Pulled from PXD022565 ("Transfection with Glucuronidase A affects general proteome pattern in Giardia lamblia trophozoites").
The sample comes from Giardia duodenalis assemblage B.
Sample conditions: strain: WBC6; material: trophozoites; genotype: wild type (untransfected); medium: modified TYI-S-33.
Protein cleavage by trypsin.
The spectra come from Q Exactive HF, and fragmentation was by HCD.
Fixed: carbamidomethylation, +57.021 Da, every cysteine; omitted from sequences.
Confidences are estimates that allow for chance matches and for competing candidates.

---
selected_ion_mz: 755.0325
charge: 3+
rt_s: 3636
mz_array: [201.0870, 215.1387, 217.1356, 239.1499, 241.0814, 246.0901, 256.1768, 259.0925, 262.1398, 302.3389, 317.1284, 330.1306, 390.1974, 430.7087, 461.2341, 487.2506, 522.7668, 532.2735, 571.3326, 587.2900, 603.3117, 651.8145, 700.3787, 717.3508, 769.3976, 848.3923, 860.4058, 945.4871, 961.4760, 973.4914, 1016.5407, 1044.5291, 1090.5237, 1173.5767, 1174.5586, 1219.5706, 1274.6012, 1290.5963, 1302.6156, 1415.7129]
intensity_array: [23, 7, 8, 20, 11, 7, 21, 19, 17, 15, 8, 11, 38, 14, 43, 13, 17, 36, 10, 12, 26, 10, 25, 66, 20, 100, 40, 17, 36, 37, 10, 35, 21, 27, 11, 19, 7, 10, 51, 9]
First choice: VRPFAECLAEEIMNAAAGADK (confidence 0.99)
Mass error: -0.7 ppm
Share of listed intensity explained: 91%
Backbone bonds with an ion: 15 of 20
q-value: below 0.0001
Matched peaks: 848.3923 y9, 717.3508 y8, 1302.6156 b11, 461.2341 y5, 860.4058 b7, 390.1974 y4, 973.4914 b8, 532.2735 y6, 961.4760 y10, 1044.5291 b9, 1173.5767 b10, 603.3117 y7, 700.3787 b6, 201.0870 int AE, 256.1768 b2, 1090.5237 y11, 239.1499 b2-NH3, 259.0925 int EE, 1219.5706 y12, 262.1398 y2, 522.7668 b9++, 430.7087 b7++, 487.2506 b8++, 587.2900 b10++, 330.1306 int AEE, 241.0814 int EE-H2O, 1290.5963 y13, 571.3326 b5, 651.8145 b11++, 1016.5407 a9, 1415.7129 b12, 317.1284 int MNA, 246.0901 int MN